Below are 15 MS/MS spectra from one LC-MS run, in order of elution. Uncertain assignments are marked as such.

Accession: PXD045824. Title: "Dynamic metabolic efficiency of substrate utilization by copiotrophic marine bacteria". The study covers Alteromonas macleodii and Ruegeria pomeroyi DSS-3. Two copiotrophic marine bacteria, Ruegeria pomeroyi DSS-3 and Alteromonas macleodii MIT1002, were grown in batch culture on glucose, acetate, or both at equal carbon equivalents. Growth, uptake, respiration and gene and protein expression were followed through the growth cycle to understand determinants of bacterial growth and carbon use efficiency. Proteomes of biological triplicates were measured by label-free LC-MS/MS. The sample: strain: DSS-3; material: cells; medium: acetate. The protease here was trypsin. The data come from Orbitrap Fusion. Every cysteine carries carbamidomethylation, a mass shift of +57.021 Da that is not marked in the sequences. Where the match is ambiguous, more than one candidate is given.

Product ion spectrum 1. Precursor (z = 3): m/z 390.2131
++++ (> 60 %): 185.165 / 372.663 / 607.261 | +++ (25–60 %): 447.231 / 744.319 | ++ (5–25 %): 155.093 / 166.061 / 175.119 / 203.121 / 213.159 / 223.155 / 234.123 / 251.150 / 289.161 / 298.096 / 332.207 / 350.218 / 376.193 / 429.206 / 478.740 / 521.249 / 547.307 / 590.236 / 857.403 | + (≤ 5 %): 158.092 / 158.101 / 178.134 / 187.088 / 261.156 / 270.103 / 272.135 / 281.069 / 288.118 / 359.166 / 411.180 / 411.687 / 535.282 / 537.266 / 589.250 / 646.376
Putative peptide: VIVLHCASGGR
Confidence: firm, 99%
Other candidates: none
Elemental formula: C49H85N17O14S
Calculated monoisotopic mass: 1167.6183 Da
Error: -0.7 ppm
Bond coverage: 9 of 10
Order not shown by the fragments: none
Ion assignments: 607.261: y6 | 372.663: y7++ | 185.165: a2 | 447.231: y5 | 744.319: y7 | 213.159: b2 | 251.150: LH internal | 429.206: y8++ | 376.193: y4 | 350.218: VLH internal | 298.096: HC internal | 857.403: y8 | 478.740: y9++ | 223.155: LH-CO internal | 175.119: y1 | 590.236: y6-NH3 | 289.161: y3 | 359.166: y4-NH3 | 535.282: y10++ | 411.180: LHC internal | 158.092: y1-NH3 | 270.103: HC-CO internal | 589.250: y6-H2O | 272.135: y3-NH3

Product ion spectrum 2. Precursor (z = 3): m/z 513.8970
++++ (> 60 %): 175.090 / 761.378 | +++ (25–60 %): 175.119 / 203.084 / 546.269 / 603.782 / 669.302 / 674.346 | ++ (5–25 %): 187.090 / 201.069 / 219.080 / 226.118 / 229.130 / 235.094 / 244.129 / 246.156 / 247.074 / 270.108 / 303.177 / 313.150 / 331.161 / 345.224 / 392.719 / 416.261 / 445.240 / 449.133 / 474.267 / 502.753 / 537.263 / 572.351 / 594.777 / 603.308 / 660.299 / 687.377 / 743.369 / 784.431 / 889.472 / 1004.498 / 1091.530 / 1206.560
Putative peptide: AMMDSDKSAEEVAR
Confidence: firm, 99%
Other candidates: none
Elemental formula: C60H102N18O25S2
Calculated monoisotopic mass: 1538.6705 Da
Error: -0.9 ppm
Bond coverage: 12 of 13
Order not shown by the fragments: A1-M2
Ion assignments: 761.378: y7 | 175.090: a2 | 669.302: y12++ | 674.346: y6 | 603.782: y11++ | 203.084: b2 | 175.119: y1 | 546.269: y10++ | 474.267: y4 | 603.308: y5 | 247.074: MD internal | 889.472: y8 | 345.224: y3 | 445.240: y8++ | 244.129: DK internal | 246.156: y2 | 1091.530: y10 | 1004.498: y9 | 660.299: y12-H2O++ | 743.369: y7-H2O | 219.080: MD-CO internal | 594.777: y11-H2O++ | 502.753: y9++ | 1206.560: y11 | 449.133: MDSD internal | 313.150: SDK-H2O internal | 537.263: y10-H2O++ | 229.130: y2-NH3 | 331.161: SDK internal

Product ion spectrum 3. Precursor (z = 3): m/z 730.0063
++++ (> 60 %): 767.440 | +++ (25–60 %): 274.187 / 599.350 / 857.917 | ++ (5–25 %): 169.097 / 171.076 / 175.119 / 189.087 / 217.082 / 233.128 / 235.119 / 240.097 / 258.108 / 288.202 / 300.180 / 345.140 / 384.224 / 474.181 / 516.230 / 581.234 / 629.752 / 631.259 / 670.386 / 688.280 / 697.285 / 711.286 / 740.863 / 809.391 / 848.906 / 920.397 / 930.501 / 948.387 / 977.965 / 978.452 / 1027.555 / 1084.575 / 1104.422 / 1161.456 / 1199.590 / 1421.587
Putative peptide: SEQEPHSGHDGPYPAPVEVR
Confidence: firm, 99%
Other candidates: none
Elemental formula: C94H138N28O33
Calculated monoisotopic mass: 2186.9981 Da
Error: -0.5 ppm
Bond coverage: 14 of 19
Order not shown by the fragments: S1-E2, S7-H9, P16-E18
Ion assignments: 767.440: y7 | 599.350: y5 | 857.917: y16++ | 274.187: y2 | 189.087: a2 | 1084.575: y10 | 217.082: b2 | 345.140: b3 | 258.108: EQ internal | 175.119: y1 | 670.386: y6 | 631.259: PHSGHD internal | 581.234: b11++ | 1027.555: y9 | 300.180: y5++ | 235.119: PH internal | 930.501: y8 | 240.097: EQ-H2O internal | 474.181: b4 | 809.391: y15++ | 384.224: y7++ | 977.965: y18-NH3++ | 1199.590: y11 | 711.286: b13++ | 1161.456: b11 | 629.752: b12++ | 516.230: PHSGH internal | 740.863: y14++ | 169.097: PA internal | 848.906: y16-H2O++ | 1104.422: b10

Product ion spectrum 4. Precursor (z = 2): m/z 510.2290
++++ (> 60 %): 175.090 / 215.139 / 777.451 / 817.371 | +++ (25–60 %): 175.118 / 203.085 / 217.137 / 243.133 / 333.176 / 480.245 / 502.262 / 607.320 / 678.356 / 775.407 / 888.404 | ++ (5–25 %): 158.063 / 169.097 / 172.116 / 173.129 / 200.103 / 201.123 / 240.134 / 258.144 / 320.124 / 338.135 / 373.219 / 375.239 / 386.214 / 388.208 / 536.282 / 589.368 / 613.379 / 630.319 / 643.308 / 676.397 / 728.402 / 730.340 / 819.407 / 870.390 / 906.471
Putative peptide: MASSYFGEK
Confidence: firm, 99%
Other candidates: none
Elemental formula: C45H66N10O15S
Calculated monoisotopic mass: 1018.4430 Da
Error: +0.5 ppm
Bond coverage: 6 of 8
Order not shown by the fragments: G7-K9
Ion assignments: 175.090: a2 | 817.371: y7 | 888.404: y8 | 333.176: y3 | 480.245: y4 | 203.085: b2 | 730.340: y6 | 643.308: y5 | 320.124: SSY-H2O internal | 258.144: y2-H2O | 870.390: y8-H2O | 338.135: SSY internal

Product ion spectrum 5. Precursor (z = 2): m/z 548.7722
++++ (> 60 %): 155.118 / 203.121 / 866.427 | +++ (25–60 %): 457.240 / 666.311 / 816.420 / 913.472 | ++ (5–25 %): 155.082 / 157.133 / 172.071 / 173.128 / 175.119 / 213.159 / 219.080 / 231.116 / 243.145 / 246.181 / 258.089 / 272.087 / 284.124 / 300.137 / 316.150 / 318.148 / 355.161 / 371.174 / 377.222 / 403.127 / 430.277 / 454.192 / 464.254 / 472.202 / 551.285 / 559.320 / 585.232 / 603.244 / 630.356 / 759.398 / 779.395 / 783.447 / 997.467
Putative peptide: VMSIDSSMVK
Confidence: firm, 99%
Other candidates: none
Elemental formula: C45H81N11O16S2
Calculated monoisotopic mass: 1095.5304 Da
Error: -0.5 ppm
Bond coverage: 8 of 9
Order not shown by the fragments: V9-K10
Ion assignments: 203.121: a2 | 866.427: y8 | 666.311: y6 | 231.116: b2 | 551.285: y5 | 997.467: y9 | 779.395: y7 | 246.181: y2 | 377.222: y3 | 300.137: b3-H2O | 318.148: b3 | 219.080: MS internal | 464.254: y4 | 316.150: SID internal

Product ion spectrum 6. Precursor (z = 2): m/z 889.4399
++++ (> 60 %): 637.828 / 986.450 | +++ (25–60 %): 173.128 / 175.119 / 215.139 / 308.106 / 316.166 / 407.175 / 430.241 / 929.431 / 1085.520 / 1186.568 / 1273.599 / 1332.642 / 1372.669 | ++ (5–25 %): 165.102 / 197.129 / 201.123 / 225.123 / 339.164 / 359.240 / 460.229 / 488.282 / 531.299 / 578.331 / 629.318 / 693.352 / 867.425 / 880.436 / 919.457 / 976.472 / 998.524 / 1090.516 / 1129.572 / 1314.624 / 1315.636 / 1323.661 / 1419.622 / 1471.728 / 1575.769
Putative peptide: SLTSDQMELREEAIR
Confidence: good, 90%
Other candidates: none
Elemental formula: C72H124N22O28S
Calculated monoisotopic mass: 1776.8676 Da
Error: -1.3 ppm
Bond coverage: 5 of 14
Order not shown by the fragments: S1-L2, T3-D5, Q6-E11, A13-I14
Ion assignments: 637.828: y10++ | 175.119: y1 | 173.128: a2 | 359.240: y3 | 880.436: precursor-H2O++ | 201.123: b2 | 629.318: y10-NH3++ | 998.524: y8-NH3 | 488.282: y4 | 1129.572: y9-NH3
Likely also present: FCVVSTVGPEGTDASPR [z=2] - 308.106: b2 | 407.175: b3 | 430.241: y4 | 929.431: y9 | 986.450: y10 | 1085.520: y11 | 1186.568: y12 | 1273.599: y13 | 1372.669: y14 | 1471.728: y15

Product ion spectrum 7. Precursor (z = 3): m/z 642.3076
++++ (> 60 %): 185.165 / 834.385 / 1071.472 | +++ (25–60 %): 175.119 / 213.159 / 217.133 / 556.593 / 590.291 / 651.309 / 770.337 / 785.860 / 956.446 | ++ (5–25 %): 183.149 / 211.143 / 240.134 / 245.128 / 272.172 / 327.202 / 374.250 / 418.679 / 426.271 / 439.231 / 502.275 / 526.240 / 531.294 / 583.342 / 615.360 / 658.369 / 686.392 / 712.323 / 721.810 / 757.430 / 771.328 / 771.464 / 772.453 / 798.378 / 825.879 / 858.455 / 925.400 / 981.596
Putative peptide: GSLPFEDERDFEEARK
Confidence: good, 90%
Other candidates: none
Elemental formula: C83H125N23O30
Calculated monoisotopic mass: 1923.8963 Da
Error: +2.4 ppm
Bond coverage: 5 of 15
Order not shown by the fragments: G1-L3, E6-D7, E8-E13, A14-K16
Ion assignments: 834.385: y13++ | 556.593: y13+++ | 785.860: y12++ | 590.291: y9++ | 712.323: y11++ | 240.134: b3-H2O | 374.250: y3 | 825.879: y13-NH3++
Likely also present: VIDGTFPDYTR [z=2] - 175.119: y1 | 213.159: b2 | 439.231: y3 | 651.309: y5 | 798.378: y6 | 956.446: y8 | 1071.472: y9

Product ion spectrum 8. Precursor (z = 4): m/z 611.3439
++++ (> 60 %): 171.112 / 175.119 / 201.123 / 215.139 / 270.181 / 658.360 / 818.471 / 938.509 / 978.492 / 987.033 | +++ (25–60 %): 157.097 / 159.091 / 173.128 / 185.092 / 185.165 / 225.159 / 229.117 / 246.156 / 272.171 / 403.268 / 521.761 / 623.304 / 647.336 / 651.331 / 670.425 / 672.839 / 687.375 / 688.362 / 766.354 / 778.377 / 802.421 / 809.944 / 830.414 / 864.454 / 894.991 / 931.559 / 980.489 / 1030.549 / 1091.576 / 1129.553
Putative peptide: LGVISPSGLSDRTEVIGGSTIGAKK
Confidence: good, 90%
Other candidates: none
Elemental formula: C105H184N30O36
Calculated monoisotopic mass: 2441.3490 Da
Error: -1.0 ppm
Bond coverage: 10 of 24
Order not shown by the fragments: L1-G2, G8-L9, S10-V15, G17-I21, G22-K25
Ion assignments: 270.181: b3 | 938.509: y19++ | 658.360: y20+++ | 818.471: y9 | 987.033: y20++ | 171.112: b2 | 894.991: y18++ | 1030.549: y21++ | 809.944: y16++ | 403.268: y4 | 931.559: y10 | 687.375: y21+++
Likely also present: KLSLMELTER [z=2] - 175.119: y1 | 647.336: y5 | 778.377: y6 | 978.492: y8 | 1091.576: y9

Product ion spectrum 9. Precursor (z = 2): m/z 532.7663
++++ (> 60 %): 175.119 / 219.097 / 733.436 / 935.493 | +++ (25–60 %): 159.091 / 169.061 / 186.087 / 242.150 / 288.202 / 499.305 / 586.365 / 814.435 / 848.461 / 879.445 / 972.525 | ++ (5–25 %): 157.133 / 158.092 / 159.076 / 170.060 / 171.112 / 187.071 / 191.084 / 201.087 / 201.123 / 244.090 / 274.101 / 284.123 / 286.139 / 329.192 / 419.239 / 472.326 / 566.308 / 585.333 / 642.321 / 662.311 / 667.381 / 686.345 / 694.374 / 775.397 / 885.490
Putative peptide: LQFTDGLAAE
Confidence: good, 90%
Other candidates: none
Elemental formula: C47H73N11O17
Calculated monoisotopic mass: 1063.5186 Da
Error: -0.5 ppm
Bond coverage: 4 of 9
Order not shown by the fragments: L1-Q2, F3-G6, A9-E10
Ion assignments: 219.097: y2 | 242.150: b2 | 662.311: b6 | 201.087: y2-H2O | 775.397: b7

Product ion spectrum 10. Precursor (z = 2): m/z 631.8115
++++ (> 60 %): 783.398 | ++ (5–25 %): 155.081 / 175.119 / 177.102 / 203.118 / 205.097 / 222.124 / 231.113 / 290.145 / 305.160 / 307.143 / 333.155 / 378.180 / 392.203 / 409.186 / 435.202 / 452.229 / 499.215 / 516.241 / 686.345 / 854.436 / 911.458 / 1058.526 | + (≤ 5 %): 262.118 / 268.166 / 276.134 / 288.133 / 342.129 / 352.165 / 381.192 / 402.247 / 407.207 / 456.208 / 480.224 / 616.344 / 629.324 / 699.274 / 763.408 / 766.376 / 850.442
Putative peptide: GFFGAPGLPEDR
Confidence: firm, 99%
Other candidates: none
Elemental formula: C58H83N15O17
Calculated monoisotopic mass: 1261.6091 Da
Error: -0.5 ppm
Bond coverage: 9 of 11
Order not shown by the fragments: G1-F2, P9-E10
Ion assignments: 783.398: y7 | 175.119: y1 | 516.241: y4 | 911.458: y9 | 205.097: b2 | 177.102: a2 | 392.203: y7++ | 452.229: a5 | 686.345: y6 | 290.145: y2 | 499.215: y4-NH3 | 155.081: PG internal | 854.436: y8 | 1058.526: y10 | 409.186: b4 | 268.166: PGL internal | 352.165: b3 | 276.134: FGA internal | 766.376: y7-NH3 | 381.192: a4 | 629.324: y5 | 480.224: b5 | 342.129: PED internal
Likely also present: SIHDMDPNMSFVDLNR [z=3] - 402.247: y3 | 616.344: y5 | 699.274: b6 | 763.408: y6 | 850.442: y7

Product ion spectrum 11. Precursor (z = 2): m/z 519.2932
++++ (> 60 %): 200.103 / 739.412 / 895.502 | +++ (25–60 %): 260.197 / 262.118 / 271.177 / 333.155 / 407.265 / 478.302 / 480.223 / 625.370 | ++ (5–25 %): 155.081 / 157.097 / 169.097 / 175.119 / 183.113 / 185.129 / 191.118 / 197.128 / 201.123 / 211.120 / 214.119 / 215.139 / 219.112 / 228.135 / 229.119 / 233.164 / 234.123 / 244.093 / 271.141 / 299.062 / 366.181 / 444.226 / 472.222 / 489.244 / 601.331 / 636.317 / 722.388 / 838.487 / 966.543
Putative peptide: AAGVNFAFIK
Confidence: firm, 99%
Other candidates: none
Elemental formula: C50H76N12O12
Calculated monoisotopic mass: 1036.5706 Da
Error: +1.2 ppm
Bond coverage: 8 of 9
Order not shown by the fragments: I9-K10
Ion assignments: 739.412: y6 | 895.502: y8 | 200.103: b3 | 333.155: NFA internal | 407.265: y3 | 262.118: NF internal | 478.302: y4 | 260.197: y2 | 625.370: y5 | 480.223: NFAF internal | 271.141: GVN internal | 219.112: FA internal | 366.181: FAF internal | 157.097: GV internal | 722.388: y6-NH3 | 838.487: y7 | 966.543: y9 | 234.123: NF-CO internal | 214.119: VN internal | 228.135: AGV internal | 191.118: FA-CO internal

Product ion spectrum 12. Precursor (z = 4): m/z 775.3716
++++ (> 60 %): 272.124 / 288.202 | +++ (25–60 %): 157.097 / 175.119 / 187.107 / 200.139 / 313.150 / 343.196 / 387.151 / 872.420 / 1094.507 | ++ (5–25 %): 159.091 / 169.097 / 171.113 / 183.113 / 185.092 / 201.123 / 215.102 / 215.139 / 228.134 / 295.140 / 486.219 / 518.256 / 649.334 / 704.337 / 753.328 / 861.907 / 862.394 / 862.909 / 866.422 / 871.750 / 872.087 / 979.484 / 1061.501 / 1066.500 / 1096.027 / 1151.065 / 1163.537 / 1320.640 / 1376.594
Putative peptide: VGDVDPSQIGGLTHPLHGAEGGNGEWDDIR
Confidence: good, 90%
Other candidates: none
Elemental formula: C132H200N40O47
Calculated monoisotopic mass: 3097.4490 Da
Error: +2.7 ppm
Bond coverage: 8 of 29
Order not shown by the fragments: V1-G2, V4-D5, P6-I9, G10-E25
Ion assignments: 288.202: y2 | 272.124: b3 | 1094.507: y21++ | 872.420: y25+++ iso2 | 175.119: y1 | 313.150: PSQ internal | 187.107: DV-CO internal | 387.151: GDVD internal | 157.097: b2 | 486.219: b5 | 872.087: y25+++ iso1 | 185.092: PS internal | 228.134: IGG internal | 159.091: Imm-W | 215.102: DV internal | 704.337: y5 | 171.113: IG internal | 295.140: PSQ-H2O internal | 518.256: y4 | 215.139: LT internal | 871.750: y25+++ | 1096.027: b23-H2O++

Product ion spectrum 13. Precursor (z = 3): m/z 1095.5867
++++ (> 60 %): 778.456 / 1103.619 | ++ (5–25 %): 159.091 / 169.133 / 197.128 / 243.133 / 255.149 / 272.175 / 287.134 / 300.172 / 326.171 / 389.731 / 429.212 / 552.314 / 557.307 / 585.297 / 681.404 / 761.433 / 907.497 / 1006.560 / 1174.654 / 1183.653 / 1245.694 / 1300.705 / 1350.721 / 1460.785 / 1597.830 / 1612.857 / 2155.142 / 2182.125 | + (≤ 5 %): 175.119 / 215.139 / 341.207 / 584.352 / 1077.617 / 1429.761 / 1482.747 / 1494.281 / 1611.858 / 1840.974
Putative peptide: WLEGVTFSPDRPLINVSQAAPVEPPPQALR
Confidence: good, 90%
Other candidates: none
Elemental formula: C150H234N40O43
Calculated monoisotopic mass: 3283.7353 Da
Error: +0.9 ppm
Bond coverage: 14 of 29
Order not shown by the fragments: W1-L2, G4-V5, T6-I14, N15-V16, S17-Q18, P26-L29
Ion assignments: 1103.619: y10 | 778.456: y7 | 1174.654: y11 | 272.175: a2 | 907.497: y8 | 326.171: PVE internal | 1350.721: y25++ | 159.091: Imm-W | 389.731: y7++ | 1245.694: y12 | 243.133: LE internal | 300.172: b2 | 169.133: PV-CO internal | 197.128: PV internal | 681.404: y6 | 2182.125: b20 | 557.307: a5 | 552.314: y10++ | 761.433: y7-NH3 | 1612.857: b14 iso1 | 429.212: b3 | 1006.560: y9 | 1460.785: y14 | 287.134: SQA internal | 585.297: b5 | 1611.858: b14 | 175.119: y1 | 341.207: y6++ | 584.352: y5 | 215.139: LE-CO internal

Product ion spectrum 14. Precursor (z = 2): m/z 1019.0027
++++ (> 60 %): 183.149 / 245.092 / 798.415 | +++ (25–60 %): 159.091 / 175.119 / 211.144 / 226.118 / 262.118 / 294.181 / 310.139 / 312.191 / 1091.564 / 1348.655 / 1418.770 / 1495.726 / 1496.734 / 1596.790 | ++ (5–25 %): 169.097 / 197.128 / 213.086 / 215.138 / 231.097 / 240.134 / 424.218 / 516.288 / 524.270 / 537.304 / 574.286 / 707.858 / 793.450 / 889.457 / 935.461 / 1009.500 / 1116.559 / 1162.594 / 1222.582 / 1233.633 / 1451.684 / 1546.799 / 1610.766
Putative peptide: ETPLTFDAAGVHPPSAALWG
Confidence: firm, 99%
Other candidates: none
Elemental formula: C94H137N23O28
Calculated monoisotopic mass: 2036.0003 Da
Error: -4.7 ppm
Bond coverage: 10 of 19
Order not shown by the fragments: E1-T2, P3-L4, G10-V11, P13-L18, W19-G20
Ion assignments: 798.415: y8 | 183.149: PL-CO internal | 159.091: Imm-W | 294.181: TPL-H2O internal | 211.144: PL internal | 312.191: TPL internal | 1496.734: y15 iso1 | 1495.726: y15 | 1596.790: y16 | 1091.564: y11 | 262.118: y2 | 1348.655: y14 | 310.139: b3-H2O | 1162.594: y12 | 424.218: PPSAA internal | 213.086: b2-H2O | 574.286: PLTFD internal | 1233.633: y13 | 537.304: PPSAAL internal | 935.461: y9 | 215.138: LT internal | 231.097: b2 | 197.128: LT-H2O internal | 524.270: b5-H2O

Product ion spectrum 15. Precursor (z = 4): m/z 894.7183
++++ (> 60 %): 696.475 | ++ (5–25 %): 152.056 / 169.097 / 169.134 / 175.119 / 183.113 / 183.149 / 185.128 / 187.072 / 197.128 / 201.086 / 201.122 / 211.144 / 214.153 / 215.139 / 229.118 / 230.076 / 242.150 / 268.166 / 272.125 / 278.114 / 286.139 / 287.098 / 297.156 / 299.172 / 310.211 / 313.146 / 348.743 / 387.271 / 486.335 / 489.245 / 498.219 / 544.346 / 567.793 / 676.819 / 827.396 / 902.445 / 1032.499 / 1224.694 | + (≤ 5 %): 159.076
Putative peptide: NDGIDIAGAPGSAVSAAEAGTVAAITADADQVPIVVIR
Confidence: tentative, 60%
Other candidates: none
Ion assignments: 696.475: y6 | 175.119: y1 | 211.144: PI internal | 201.086: AE internal | 197.128: VP internal | 1224.694: y11 | 229.118: ID internal | 183.149: PI-CO internal | 827.396: b9 | 486.335: y4 | 230.076: b2 | 201.122: TV internal | 242.150: IAG internal | 287.098: b3 | 183.113: TV-H2O internal | 348.743: y6++ | 310.211: VPI internal | 387.271: y3 | 169.097: AP internal | 185.128: IA internal | 297.156: AGAP internal | 272.125: AAE internal | 215.139: IT internal | 169.134: VP-CO internal | 286.139: DGI internal | 187.072: AD internal | 159.076: SA internal